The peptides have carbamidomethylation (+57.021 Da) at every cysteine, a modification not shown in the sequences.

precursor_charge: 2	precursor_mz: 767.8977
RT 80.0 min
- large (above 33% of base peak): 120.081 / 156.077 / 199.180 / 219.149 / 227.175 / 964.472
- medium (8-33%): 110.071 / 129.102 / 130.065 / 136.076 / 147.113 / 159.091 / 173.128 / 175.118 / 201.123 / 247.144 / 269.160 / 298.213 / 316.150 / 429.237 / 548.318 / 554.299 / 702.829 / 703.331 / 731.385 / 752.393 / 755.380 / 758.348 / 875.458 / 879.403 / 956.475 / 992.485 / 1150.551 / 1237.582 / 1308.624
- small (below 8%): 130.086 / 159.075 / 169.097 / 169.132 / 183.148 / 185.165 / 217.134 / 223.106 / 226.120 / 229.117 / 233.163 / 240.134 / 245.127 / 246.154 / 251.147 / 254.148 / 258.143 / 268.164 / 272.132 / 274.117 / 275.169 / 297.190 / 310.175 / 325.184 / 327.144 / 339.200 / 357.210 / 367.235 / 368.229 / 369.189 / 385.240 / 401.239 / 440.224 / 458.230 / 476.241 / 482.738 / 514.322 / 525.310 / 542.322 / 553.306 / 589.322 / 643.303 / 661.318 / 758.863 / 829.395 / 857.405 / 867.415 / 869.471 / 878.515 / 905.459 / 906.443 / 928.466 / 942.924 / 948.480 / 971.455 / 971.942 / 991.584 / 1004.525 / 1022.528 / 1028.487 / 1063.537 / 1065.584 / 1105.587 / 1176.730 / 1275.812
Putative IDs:
* ILASWPDYLTEAR: 0.99
Molecular formula: C71H107N17O21
Theoretical neutral mass: 1533.7827 Da
Share of listed intensity explained: 33%
Protein: Uncharacterized protein (A0A7M7TCT7)
Organism: Nasonia vitripennis
Precursor neutral mass: 1533.781 Da
Stretches of unproven order: T10-E11
Assigned peaks:
136.076: imm Y
159.091: imm W
175.118: y1
199.180: a2
227.175: b2
246.154: y2
298.213: b3
367.235: b4-H2O
385.240: b4
458.230: y4-H2O
476.241: y4
482.738: y8^2
553.306: b5-H2O
589.322: y5
752.393: y6
867.415: y7
928.466: b8-H2O
964.472: y8
1150.551: y9
1237.582: y10
1308.624: y11

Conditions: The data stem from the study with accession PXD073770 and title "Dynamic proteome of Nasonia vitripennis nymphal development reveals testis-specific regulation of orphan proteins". The specimen is from Nasonia vitripennis. The peptides result from digestion with trypsin. Recorded on Q Exactive HF.